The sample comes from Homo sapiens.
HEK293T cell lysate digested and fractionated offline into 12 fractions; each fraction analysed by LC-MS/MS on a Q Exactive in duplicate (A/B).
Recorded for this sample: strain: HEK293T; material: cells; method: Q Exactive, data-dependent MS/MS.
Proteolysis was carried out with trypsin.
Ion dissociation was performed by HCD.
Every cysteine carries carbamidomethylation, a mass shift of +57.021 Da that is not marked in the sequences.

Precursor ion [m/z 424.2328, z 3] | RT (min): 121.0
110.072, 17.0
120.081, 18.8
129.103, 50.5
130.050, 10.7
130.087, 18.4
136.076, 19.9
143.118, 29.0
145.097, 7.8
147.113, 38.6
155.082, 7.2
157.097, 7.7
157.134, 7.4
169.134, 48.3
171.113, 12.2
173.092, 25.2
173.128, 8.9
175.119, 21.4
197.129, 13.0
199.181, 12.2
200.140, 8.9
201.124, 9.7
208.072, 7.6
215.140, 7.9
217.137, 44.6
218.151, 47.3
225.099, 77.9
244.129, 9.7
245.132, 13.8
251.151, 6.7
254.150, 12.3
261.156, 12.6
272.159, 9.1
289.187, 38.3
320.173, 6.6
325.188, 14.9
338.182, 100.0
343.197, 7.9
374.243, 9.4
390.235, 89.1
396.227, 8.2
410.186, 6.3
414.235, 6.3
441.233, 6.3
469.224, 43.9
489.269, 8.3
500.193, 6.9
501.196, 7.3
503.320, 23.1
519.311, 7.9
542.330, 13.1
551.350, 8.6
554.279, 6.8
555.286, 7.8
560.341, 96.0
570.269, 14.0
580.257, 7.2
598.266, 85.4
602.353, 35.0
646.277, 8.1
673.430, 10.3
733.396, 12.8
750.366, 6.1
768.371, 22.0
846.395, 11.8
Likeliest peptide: SHLMELGLTAAK
Assignment confidence: 99%
Alternatives: n/a
Calculated mass: 1269.6751 Da
Precursor mass error: +1.1 ppm
Bonds covered: 10 of 11
Source protein: Serine/threonine-protein kinase SMG1 (SMG1, Q96Q15)
Location: 1419-1430
Organism: Homo sapiens
Order not shown by the fragments: S1-H2
Annotation: Imm-H 110.07; y1-H2O 129.10; y1-NH3 130.09; LG-CO internal 143.12; y3++ 145.10; y1 147.11; TA-H2O internal 155.08; LG internal 171.11; TA internal 173.09; LT-H2O internal 197.13; y2-H2O 200.14; y2-NH3 201.12; LT internal 215.14; LM-CO internal 217.14; y2 218.15; b2 225.10; TAA internal 244.13; LM internal 245.13; HL internal 251.15; y3-NH3 272.16; y3 289.19; b3-H2O 320.17; b3 338.18; GLTA internal 343.20; y4 390.24; b8++ 441.23; b4 469.22; y5 503.32; y6-H2O 542.33; y6 560.34; a5 570.27; b5-H2O 580.26; b5 598.27; y7 673.43; b7-H2O 750.37; b7 768.37